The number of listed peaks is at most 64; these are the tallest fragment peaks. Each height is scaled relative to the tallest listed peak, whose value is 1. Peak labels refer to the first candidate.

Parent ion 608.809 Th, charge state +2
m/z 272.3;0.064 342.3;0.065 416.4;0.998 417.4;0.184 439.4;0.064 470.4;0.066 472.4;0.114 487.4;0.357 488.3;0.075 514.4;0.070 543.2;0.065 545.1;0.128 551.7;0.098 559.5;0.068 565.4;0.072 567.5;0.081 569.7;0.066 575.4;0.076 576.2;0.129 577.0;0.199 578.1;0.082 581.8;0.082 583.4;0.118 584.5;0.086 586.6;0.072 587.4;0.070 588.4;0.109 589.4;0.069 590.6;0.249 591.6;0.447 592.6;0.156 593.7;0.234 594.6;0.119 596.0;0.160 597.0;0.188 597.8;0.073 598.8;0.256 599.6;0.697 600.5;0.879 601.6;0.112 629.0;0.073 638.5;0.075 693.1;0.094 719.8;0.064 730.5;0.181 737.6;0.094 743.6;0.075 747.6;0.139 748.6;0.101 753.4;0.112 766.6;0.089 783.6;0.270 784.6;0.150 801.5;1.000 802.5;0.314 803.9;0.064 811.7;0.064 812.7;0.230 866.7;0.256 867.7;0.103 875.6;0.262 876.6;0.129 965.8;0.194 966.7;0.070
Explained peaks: 416.4 [y4+], 487.4 [y5+], 600.5 [y6+], 747.6 [y7+], 875.6 [y8+], 545.1 [y11++], 342.3 [b5+], 730.5 [b8+], 801.5 [b9+], 783.6 [b9-H2O+], 599.6 [precursor-H2O++], 417.4 [y4+ 13C], 488.3 [y5+ 13C], 601.6 [y6+ 13C], 784.6 [b9-H2O+ 13C], 802.5 [b9+ 13C], 876.6 [y8+ 13C]
Peptide candidates:
#1 AGGGVQM(+15.99)LAPGSR (0.99)
PTMs: oxidation on M7
Formula: C49H85N17O17S
Monoisotopic mass: 1215.6030 Da
Matched intensity: 52%
Cleavages seen: 6 of 12
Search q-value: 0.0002
Observed mass: 1215.603 Da
Residues whose order the peaks leave open: A1-G2, G3-V5, P10-R13

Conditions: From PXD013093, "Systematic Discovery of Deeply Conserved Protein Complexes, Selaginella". The sample derives from Selaginella moellendorffii. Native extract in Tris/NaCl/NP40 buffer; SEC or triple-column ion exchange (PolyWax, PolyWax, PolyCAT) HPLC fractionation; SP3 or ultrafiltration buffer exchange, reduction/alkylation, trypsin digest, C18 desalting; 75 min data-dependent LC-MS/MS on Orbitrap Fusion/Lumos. Conditions of this sample: run type: fraction series; material: green tissue; extract: native protein extract, size exclusion chromatography; fraction: SEC fraction 05. The protein sample was treated with trypsin for digestion. Mass spectrometer: Orbitrap Fusion Lumos. Fragment masses are of low resolution, good to about 0.5 m/z.